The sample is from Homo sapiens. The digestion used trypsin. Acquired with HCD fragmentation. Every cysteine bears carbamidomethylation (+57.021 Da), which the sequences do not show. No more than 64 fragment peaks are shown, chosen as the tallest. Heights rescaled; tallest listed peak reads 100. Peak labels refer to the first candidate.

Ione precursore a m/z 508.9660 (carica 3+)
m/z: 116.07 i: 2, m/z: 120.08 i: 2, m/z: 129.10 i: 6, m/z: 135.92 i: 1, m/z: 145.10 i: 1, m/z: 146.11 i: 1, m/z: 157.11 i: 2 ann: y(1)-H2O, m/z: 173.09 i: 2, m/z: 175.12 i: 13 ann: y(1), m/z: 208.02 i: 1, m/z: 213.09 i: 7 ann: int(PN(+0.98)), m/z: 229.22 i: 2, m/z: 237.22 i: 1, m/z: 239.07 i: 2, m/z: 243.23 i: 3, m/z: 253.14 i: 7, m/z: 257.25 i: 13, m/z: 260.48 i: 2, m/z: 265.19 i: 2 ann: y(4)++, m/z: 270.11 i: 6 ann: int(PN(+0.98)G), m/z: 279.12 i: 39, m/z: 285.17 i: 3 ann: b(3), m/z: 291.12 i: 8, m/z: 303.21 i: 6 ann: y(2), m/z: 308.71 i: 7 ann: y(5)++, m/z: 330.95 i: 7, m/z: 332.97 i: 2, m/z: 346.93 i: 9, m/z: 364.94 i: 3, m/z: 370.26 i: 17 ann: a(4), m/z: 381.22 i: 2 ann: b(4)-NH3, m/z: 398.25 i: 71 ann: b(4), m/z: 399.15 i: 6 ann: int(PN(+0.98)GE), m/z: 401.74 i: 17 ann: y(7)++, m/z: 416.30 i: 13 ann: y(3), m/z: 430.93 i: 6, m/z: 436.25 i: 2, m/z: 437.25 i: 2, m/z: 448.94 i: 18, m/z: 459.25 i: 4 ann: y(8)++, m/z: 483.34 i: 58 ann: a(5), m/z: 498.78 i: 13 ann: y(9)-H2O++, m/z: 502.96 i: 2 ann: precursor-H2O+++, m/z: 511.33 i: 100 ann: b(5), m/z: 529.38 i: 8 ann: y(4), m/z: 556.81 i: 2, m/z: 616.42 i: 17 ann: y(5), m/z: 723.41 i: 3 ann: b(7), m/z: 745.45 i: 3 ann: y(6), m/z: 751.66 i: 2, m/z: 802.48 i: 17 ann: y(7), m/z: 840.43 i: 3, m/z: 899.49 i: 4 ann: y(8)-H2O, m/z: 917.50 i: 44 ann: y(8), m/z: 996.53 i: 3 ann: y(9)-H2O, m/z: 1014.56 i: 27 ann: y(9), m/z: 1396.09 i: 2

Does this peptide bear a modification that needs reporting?
Yes, this peptide has deamidation on N7.

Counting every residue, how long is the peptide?
Peptide length = 14 residues.

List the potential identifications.
RGALIPN(+0.98)GESLLKR
Confidence in the match: 99%

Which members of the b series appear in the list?
b3, b4, b5 and b7.

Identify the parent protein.
Postacrosomal sheath WW domain-binding protein (WBP2NL, Q6ICG8), residues 12 to 25.